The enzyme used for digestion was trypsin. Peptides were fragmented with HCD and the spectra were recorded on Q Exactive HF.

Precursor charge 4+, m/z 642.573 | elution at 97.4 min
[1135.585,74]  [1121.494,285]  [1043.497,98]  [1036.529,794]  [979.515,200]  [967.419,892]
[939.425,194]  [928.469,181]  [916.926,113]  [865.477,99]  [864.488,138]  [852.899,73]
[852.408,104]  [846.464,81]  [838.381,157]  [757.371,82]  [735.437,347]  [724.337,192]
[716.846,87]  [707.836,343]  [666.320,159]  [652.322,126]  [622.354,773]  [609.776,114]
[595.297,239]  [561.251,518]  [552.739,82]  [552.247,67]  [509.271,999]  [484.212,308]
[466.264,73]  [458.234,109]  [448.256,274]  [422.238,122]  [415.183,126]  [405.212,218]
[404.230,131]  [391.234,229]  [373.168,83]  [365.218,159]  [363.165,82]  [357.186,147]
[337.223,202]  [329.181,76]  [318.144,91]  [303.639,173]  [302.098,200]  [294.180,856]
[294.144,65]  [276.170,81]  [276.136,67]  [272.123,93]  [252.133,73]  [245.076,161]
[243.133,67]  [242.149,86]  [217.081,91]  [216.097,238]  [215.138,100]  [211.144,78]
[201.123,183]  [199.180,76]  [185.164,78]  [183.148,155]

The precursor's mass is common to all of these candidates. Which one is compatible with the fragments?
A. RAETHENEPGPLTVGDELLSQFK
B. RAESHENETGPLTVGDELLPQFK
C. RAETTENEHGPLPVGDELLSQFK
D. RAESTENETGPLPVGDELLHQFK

(A)
Counting the matched b and y ions gives 23 for A, 3 for B, 14 for C and 3 for D.

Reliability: firm
Peaks accounted for: {"y2": 294.180, "y3": 422.238, "y4": 509.271, "y5": 622.354, "y6": 735.437, "y7": 864.488, "y8": 979.515, "y9": 1036.529, "y10": 1135.585, "b3": 357.186, "b4": 458.234, "b5": 595.297, "b6": 724.337, "b7": 838.381, "b8": 967.419, "b8 2+": 484.212, "b10": 1121.494, "b10 2+": 561.251, "b11 2+": 609.776, "b12 2+": 666.320, "b13 2+": 716.846, "b16 2+": 852.408, "b17 2+": 916.926, "y2-H2O": 276.170, "y3-H2O": 404.230, "y3-NH3": 405.212, "y7-H2O": 846.464, "b10-H2O 2+": 552.247, "b10-NH3 2+": 552.739, "b13-H2O 2+": 707.836, "b14-H2O 2+": 757.371, "a8": 939.425, "int. PL-CO": 183.148, "int. TV": 201.123, "int. PL": 211.144, "int. LT": 215.138, "int. SQ": 216.097, "int. DE-CO": 217.081, "int. EL": 243.133, "int. DE": 245.076, "int. PGP": 252.133, "int. VGD": 272.123, "int. GDE": 302.098, "int. LSQ": 329.181, "int. SQF": 363.165, "int. PGPL": 365.218, "int. TVGD": 373.168, "int. GDEL": 415.183, "int. PGPLT": 466.264}